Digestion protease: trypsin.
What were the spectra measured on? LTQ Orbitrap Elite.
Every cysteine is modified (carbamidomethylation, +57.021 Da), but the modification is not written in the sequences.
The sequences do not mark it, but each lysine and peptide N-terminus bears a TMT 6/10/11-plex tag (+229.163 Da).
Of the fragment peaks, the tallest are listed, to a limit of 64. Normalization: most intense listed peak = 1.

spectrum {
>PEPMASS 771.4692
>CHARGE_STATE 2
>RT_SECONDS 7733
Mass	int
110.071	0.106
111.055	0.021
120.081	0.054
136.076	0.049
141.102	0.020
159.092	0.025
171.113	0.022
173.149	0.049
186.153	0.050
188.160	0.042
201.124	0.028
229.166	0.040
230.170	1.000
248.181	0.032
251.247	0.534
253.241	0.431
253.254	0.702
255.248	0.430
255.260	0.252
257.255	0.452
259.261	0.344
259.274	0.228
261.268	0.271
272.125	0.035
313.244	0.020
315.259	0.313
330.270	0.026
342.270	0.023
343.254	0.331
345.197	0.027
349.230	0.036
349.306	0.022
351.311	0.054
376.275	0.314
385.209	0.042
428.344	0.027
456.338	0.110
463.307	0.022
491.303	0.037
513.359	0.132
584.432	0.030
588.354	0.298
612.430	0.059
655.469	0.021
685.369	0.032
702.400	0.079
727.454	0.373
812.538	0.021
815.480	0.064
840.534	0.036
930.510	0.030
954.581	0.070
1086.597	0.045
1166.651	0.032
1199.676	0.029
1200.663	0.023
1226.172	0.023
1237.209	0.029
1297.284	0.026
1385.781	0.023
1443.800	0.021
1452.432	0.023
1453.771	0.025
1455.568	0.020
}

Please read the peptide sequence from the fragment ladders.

The precursor appears at m/z 771.4692 with charge 2+; its neutral mass is 1540.924 Da.

The y-ion series, read from the C-terminus, with a start of 19.018 (water plus a proton):
y1 376.275: +357.257 = K(+229.16)
y2 491.303: +115.028 = D
y3 588.354: +97.051 = P
y4 702.400: +114.046 = N
y5 815.480: +113.080 = L/I
y6 930.510: +115.030 = D
y(n) 1086.597: +156.087 = possibly R, or G + V (order not shown)
y(n) 1199.676: +113.079 = L/I
The gap from the last y ion to the whole peptide (MH+) is 342.26, which corresponds to L/I with the terminal +229.16

b fragments, read from the N-terminus, starting with one proton (1.007):
b1 343.254: +342.247 = L/I with the terminal +229.16
b2 456.338: +113.084 = L/I
b3 513.359: +57.021 = G
b4 612.430: +99.071 = V
b5 727.454: +115.024 = D
b6 840.534: +113.080 = L/I
b7 954.581: +114.047 = N
b9 1166.651: +212.070 = possibly D + P (order not shown)
End of the b ladder to MH+ - H2O: 357.27 = K(+229.16)

IIGVDINPDK is the matched peptide, and its calculated mass is 1540.923 Da. The mass differences alone cannot distinguish L from I.

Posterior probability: 0.99
Annotated peaks:
- 230.170: intact tag
- 272.125: internal-GVD
- 315.259: a1
- 343.254: b1
- 376.275: y1
- 385.209: internal-IGVD
- 428.344: a2
- 456.338: b2
- 491.303: y2
- 513.359: b3
- 584.432: a4
- 588.354: y3
- 612.430: b4
- 685.369: y4-17
- 702.400: y4
- 727.454: b5
- 812.538: a6
- 815.480: y5
- 840.534: b6
- 930.510: y6
- 954.581: b7
- 1086.597: y8
- 1166.651: b9
- 1199.676: y9